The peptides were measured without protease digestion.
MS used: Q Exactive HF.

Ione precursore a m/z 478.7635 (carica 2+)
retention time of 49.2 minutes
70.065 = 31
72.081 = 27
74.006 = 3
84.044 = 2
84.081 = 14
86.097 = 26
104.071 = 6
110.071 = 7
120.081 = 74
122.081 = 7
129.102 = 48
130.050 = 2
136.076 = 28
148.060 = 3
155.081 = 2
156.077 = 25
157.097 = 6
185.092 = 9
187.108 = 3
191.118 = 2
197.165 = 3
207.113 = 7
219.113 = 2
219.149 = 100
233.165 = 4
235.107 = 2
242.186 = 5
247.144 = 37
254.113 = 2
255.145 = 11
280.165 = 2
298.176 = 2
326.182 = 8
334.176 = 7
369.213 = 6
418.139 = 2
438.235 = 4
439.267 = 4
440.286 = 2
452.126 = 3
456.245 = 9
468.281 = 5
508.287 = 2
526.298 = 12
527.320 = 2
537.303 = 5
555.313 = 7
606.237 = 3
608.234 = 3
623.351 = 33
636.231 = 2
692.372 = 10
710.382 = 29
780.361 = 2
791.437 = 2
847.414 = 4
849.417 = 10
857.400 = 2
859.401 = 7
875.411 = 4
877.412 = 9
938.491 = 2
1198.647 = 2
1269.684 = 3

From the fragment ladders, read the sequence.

The precursor ion at m/z 478.7635 carries charge 2+, so its neutral mass is 955.512 Da.

y series, read from the C-terminus, beginning at water plus a proton (19.018):
y1 156.077: +137.059 = H
y2 255.145: +99.068 = V
y3 326.182: +71.037 = A
y4 439.267: +113.085 = L/I
y5 526.298: +87.031 = S
y6 623.351: +97.053 = P
y7 710.382: +87.031 = S
Subtract the last y ion from the whole peptide (MH+): 246.14 = perhaps F + V (order unknown)

b ladder as read from the N-terminus, with a proton (1.007) as the base:
b2 247.144: +246.137 = perhaps F + V (order unknown)
b3 334.176: +87.032 = S

From these steps alone: [246.137 Da]SPSLAVH. L stands for leucine or isoleucine, which have the same mass.

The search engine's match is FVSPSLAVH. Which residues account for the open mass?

FV accounts for the 246.137 gap (calc. 246.137).
The peptide's calculated mass is 955.513 Da.

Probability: 0.99
Peak assignments:
- 219.149: a2
- 120.081: imm. F
- 247.144: b2
- 623.351: y6
- 70.065: imm. P
- 710.382: y7
- 72.081: imm. V
- 86.097: imm. L/I
- 156.077: y1
- 526.298: y5
- 255.145: y2
- 692.372: y7-H2O
- 185.092: internal SP
- 326.182: y3
- 334.176: b3
- 110.071: imm. H
- 369.213: internal PSLA
- 157.097: internal SP-CO
- 468.281: internal PSLAV
- 439.267: y4
- 187.108: internal VS
- 791.437: y8-H2O
- 280.165: internal PSL-H2O
- 298.176: internal PSL
- 508.287: y5-H2O